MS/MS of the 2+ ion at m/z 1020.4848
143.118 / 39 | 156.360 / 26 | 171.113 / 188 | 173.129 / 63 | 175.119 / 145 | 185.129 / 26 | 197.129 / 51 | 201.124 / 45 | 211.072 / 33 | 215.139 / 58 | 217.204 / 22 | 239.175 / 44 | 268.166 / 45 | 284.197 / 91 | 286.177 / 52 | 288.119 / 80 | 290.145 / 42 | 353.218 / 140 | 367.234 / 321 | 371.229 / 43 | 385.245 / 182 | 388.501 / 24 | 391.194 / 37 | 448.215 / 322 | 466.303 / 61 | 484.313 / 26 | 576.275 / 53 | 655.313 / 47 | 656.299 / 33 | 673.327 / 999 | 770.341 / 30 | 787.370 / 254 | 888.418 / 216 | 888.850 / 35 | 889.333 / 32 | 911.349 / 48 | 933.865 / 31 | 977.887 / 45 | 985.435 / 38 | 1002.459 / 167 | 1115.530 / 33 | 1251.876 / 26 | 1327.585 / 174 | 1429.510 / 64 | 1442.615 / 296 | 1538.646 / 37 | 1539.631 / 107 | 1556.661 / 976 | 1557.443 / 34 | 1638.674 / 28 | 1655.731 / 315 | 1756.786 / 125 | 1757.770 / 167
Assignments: 143.118 a2 | 171.113 b2 | 173.129 internal TV-CO | 175.119 y1 | 185.129 internal AI | 197.129 internal IT-H2O | 201.124 internal TV | 215.139 internal IT | 268.166 internal AIT-H2O | 284.197 b3 | 286.177 internal AIT | 290.145 y2 | 367.234 b4-H2O | 385.245 b4 | 391.194 y3 | 448.215 y4 | 466.303 b5-H2O | 484.313 b5 | 576.275 y5 | 655.313 y6-H2O | 656.299 y6-NH3 | 673.327 y6 | 770.341 y7-NH3 | 787.370 y7 | 888.418 y8 | 985.435 y9-NH3 | 1002.459 y9 | 1327.585 y12 | 1442.615 y13 | 1538.646 y14-H2O | 1539.631 y14-NH3 | 1556.661 y14 | 1655.731 y15 | 1756.786 y16
Proposed sequence: VAITVNDN(-nh3)DLNTNPQGTDR
Assignment confidence: likely, 70%
Observed mass: 2038.955 Da

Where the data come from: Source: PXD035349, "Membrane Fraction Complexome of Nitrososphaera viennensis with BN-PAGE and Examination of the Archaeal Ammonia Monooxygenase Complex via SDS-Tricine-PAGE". Material from Nitrososphaera viennensis EN76 was analysed. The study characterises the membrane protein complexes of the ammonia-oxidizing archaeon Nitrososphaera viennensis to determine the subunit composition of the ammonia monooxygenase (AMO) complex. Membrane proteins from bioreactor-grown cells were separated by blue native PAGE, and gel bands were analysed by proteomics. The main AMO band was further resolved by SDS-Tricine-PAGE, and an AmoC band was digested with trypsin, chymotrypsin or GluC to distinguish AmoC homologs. Recorded for this sample: strain: EN76; material: membrane fraction; medium: freshwater medium with ammonium chloride and pyruvate; setting: continuous bioreactor culture; extract: n-dodecyl-beta-D-maltoside solubilised membrane proteins, gel bands. Protein digestion was performed with trypsin. Mass spectrometer: Q Exactive HF. Multiply charged fragments may be listed at their singly charged m/z, since the data were charge-deconvoluted.